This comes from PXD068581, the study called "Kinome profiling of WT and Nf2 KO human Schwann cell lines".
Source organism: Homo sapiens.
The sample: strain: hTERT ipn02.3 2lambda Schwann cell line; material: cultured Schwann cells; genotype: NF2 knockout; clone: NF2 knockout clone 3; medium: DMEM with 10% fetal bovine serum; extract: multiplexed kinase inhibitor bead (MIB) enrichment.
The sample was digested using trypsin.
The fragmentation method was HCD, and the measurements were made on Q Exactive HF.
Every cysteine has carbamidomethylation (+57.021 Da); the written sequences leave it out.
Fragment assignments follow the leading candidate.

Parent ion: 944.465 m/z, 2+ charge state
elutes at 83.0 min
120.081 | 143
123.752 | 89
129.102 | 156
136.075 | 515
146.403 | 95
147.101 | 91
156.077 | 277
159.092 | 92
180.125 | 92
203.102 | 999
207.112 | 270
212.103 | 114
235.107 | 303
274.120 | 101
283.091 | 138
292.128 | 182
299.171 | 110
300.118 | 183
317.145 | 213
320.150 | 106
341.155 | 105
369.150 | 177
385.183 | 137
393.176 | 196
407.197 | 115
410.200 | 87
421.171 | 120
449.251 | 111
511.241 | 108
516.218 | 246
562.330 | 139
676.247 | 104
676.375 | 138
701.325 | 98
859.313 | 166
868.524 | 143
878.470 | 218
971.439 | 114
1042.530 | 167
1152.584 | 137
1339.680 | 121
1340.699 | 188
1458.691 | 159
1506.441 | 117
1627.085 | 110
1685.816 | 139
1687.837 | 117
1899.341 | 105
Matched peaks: 203.10: y2 +PS; 317.15: y3 +N; 878.47: y8; 1339.68: y12; 235.11: b2 +YA; 292.13: b3 +G; 421.17: b4 +E; 1458.69: b13; 1685.82: b15 +IN; 300.12: y3-NH3; 274.12: b3-H2O; 701.33: b7-H2O; 207.11: a2; 393.18: a4; 212.10: internal-NP; 299.17: internal-QGL; 449.25: internal-PTHL; 562.33: internal-PTHLI; 676.38: internal-PTHLIN; 136.08: imm. Y
Proposed sequence: YAGEQGLQYPTHLINPS (prob. 99%)
Calculated mass: 1886.9163 Da
Explained intensity: 54%
Backbone bonds with an ion: 8 of 16
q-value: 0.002